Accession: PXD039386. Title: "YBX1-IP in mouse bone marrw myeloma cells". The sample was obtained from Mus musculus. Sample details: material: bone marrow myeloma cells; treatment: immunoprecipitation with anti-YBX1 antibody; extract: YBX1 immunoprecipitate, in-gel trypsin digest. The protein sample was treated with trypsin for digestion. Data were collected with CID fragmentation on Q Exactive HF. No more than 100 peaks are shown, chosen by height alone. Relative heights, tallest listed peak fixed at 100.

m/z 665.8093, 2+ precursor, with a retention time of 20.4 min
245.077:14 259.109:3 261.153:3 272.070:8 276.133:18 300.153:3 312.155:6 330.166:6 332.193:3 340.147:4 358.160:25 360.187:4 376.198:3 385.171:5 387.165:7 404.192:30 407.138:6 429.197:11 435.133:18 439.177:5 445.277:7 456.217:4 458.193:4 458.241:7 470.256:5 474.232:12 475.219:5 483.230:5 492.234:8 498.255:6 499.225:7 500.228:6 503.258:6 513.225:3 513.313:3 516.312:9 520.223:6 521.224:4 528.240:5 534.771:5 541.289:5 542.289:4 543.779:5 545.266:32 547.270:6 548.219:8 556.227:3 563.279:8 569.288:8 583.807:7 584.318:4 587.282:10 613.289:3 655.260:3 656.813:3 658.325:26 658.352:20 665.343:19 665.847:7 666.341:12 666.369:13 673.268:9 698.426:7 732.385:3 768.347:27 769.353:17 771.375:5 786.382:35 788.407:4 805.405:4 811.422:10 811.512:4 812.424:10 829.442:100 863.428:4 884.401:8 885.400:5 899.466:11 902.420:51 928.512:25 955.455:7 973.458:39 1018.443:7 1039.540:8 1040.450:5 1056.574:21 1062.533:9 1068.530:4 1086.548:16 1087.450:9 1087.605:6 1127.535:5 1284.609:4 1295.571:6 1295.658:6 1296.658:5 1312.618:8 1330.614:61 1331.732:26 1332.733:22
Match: DELADEIANS[Dehydrated]SGK
Match confidence: 50%
Not ruled out: DELADEIANSS[Dehydrated]GK 40%
Too few site-determining ions to place the modification firmly.
Taxon: Mus musculus; Precursor neutral mass: 1329.604 Da
Identified fragments under the best match: [(245.077, "b2"), (300.153, "internal LAD"), (330.166, "a3"), (340.147, "b3-H2O"), (358.160, "b3"), (360.187, "y4"), (429.197, "b4"), (456.217, "y5-H2O"), (474.232, "y5"), (528.240, "y6-NH3"), (534.771, "y11-H2O 2+"), (543.779, "y11 2+"), (545.266, "y6"), (655.260, "b6-H2O"), (656.813, "precursor-H2O 2+"), (658.352, "y7"), (673.268, "b6"), (768.347, "b7-H2O"), (769.353, "b7-H2O isotope"), (884.401, "y9-H2O"), (885.400, "y9-H2O isotope"), (902.420, "y9"), (955.455, "y10-H2O"), (973.458, "y10"), (1040.450, "b10"), (1068.530, "y11-H2O"), (1086.548, "y11"), (1330.614, "precursor")]